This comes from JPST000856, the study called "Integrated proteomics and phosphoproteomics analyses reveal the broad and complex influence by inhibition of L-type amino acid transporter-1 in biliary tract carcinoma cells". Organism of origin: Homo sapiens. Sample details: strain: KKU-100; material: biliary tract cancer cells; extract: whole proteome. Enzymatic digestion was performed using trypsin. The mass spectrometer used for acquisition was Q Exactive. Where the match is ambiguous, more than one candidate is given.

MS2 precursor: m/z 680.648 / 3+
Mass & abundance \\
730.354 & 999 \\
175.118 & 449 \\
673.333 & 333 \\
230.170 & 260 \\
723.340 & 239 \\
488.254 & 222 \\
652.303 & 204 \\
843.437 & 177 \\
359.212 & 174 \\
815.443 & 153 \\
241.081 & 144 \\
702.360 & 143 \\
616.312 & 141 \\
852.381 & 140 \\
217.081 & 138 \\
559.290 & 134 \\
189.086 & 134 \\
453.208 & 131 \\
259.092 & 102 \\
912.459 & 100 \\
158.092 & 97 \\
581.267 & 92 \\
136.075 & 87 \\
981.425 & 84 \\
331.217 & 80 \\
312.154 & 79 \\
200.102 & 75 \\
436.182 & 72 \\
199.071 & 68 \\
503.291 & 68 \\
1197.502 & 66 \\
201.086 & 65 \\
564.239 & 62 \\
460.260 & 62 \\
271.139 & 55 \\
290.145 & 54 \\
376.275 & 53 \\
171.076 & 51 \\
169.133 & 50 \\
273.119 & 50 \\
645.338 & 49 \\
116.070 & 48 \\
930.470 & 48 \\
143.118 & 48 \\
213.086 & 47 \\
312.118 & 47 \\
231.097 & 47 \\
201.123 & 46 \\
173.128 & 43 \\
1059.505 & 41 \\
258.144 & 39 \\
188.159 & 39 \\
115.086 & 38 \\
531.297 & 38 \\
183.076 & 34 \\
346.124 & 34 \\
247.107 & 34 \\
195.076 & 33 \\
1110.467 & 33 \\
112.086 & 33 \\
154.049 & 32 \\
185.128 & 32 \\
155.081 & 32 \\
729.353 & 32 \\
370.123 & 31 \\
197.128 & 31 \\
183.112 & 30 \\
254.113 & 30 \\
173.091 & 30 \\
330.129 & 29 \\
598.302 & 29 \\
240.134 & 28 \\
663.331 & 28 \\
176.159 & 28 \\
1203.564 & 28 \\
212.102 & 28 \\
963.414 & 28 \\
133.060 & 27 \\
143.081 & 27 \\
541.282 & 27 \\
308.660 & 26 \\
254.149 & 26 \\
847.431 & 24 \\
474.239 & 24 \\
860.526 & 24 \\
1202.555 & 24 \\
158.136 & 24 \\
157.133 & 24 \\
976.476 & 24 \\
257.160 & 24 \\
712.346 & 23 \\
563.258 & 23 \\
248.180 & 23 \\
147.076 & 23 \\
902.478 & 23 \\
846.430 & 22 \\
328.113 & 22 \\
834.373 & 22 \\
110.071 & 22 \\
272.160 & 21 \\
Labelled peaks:
mz,ion
175.12,y1 +R
290.15,y2 +D
453.21,y3 +Y
581.27,y4 +Q
652.30,y5 +A
723.34,y6 +A
852.38,y7 +E
981.43,y8 +E
1110.47,y9 +E
1197.50,y10 +S
359.21,b1 +[+229.1629]-E
488.25,b2 +E
559.29,b3 +A
616.31,b4 +G
673.33,b5 +G
730.35,b6 +G
843.44,b7 +I
930.47,b8 +S
1059.51,b9 +E
158.09,y1-NH3
273.12,y2-NH3
436.18,y3-NH3
563.26,y4-H2O
564.24,y4-NH3
834.37,y7-H2O
963.41,y8-H2O
541.28,b3-H2O
598.30,b4-H2O
712.35,b6-H2O
912.46,b8-H2O
331.22,a1
460.26,a2
531.30,a3
645.34,a5
702.36,a6
815.44,a7
902.48,a8
115.09,int AA-CO
143.08,int AA
173.09,int EA-CO
173.13,int IS-CO
183.08,int EA-H2O
183.11,int IS-H2O
189.09,int SE-CO
199.07,int SE-H2O
200.10,int AQ
201.09,int EA
201.12,int IS
217.08,int SE
231.10,int EE-CO
240.13,int GIS-H2O
241.08,int EE-H2O
258.14,int GIS
259.09,int EE
271.14,int AAQ
312.12,int EEA-H2O
328.11,int SEE-H2O
330.13,int EEA
346.12,int SEE
112.09,R-NH3 immonium
136.08,Y immonium
230.17,cleaved tag
Best match: [+229.1629]-EEAGGGISEEEAAQYDR - 0.99
Chemical formula: C81[13C]4H131N22[15N]O35
Calculated mass: 2038.9282 Da
Matched intensity: 84%
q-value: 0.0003
Species: Homo sapiens
Observed mass: 2038.922 Da